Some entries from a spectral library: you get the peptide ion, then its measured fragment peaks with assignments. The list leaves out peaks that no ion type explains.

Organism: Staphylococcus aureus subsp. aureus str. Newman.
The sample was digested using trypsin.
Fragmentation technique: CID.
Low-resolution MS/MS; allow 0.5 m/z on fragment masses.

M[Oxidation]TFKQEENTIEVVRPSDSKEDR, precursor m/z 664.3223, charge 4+
mz:317.76 height:14 id:y5²⁺ or b5-H2O²⁺
mz:419.26 height:4 id:y3
mz:510.89 height:10 id:y13³⁺
mz:545.52 height:13 id:y9²⁺
mz:563.42 height:21 id:b9²⁺
mz:594.93 height:8 id:y10²⁺
mz:644.20 height:20 id:y11²⁺
mz:709.10 height:100 id:y12²⁺
mz:765.64 height:38 id:y13²⁺
mz:803.06 height:10 id:y20³⁺
mz:816.17 height:13 id:y14²⁺
mz:910.44 height:5 id:b7
mz:911.50 height:2 id:b7 M+1
mz:1011.34 height:18 id:b17²⁺
mz:1024.53 height:2 id:b8
ID confidence: firm, 99%

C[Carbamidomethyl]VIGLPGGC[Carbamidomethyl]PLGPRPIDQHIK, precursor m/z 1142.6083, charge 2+
mz:397.29 height:10 id:y3
mz:430.30 height:9 id:b4
mz:507.41 height:12 id:y4-H2O
mz:508.35 height:23 id:y4-NH3
mz:515.43 height:6 id:a5
mz:525.28 height:26 id:y4 or b5-H2O
mz:850.60 height:12 id:y7
mz:851.58 height:5 id:y7 M+1
mz:871.48 height:63 id:y16²⁺
mz:914.55 height:8 id:b9
mz:928.25 height:9 id:y17²⁺
mz:956.81 height:40 id:y18²⁺
mz:1011.84 height:6 id:b10
mz:1013.11 height:60 id:y19²⁺ or b19²⁺
mz:1069.69 height:81 id:b20²⁺
mz:1103.52 height:14 id:y9
mz:1124.85 height:32 id:b11
mz:1125.74 height:9 id:b11 M+1
mz:1133.98 height:8 id:p-H2O²⁺
mz:1160.83 height:18 id:y10
mz:1370.93 height:17 id:y12
mz:1371.95 height:12 id:y12 M+1
mz:1417.85 height:5 id:b14-NH3
mz:1434.89 height:9 id:b14
mz:1530.94 height:5 id:y13
mz:1644.90 height:12 id:y15 or b16
mz:1724.02 height:16 id:y16-H2O
mz:1724.98 height:9 id:y16-H2O M+1
mz:1742.11 height:91 id:y16
mz:1742.96 height:57 id:y16 M+1
mz:1759.92 height:100 id:b17
mz:1760.98 height:48 id:b17 M+1
mz:1871.12 height:5 id:b18-NH3
mz:1888.08 height:7 id:b18
mz:1889.27 height:8 id:b18 M+1
ID confidence: firm, 99%

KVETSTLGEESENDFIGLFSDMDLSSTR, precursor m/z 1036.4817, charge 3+
mz:703.28 height:28 id:b13²⁺
mz:809.50 height:27 id:y7
mz:890.62 height:27 id:b16²⁺
mz:906.60 height:26 id:y8-H2O
mz:924.56 height:35 id:y8
mz:945.62 height:40 id:b9
mz:975.66 height:43 id:b18²⁺
mz:1011.59 height:100 id:y9
mz:1158.56 height:95 id:y10
mz:1175.28 height:27 id:y21²⁺
mz:1373.27 height:30 id:b25²⁺
mz:1417.13 height:57 id:b26²⁺
ID confidence: firm, 99%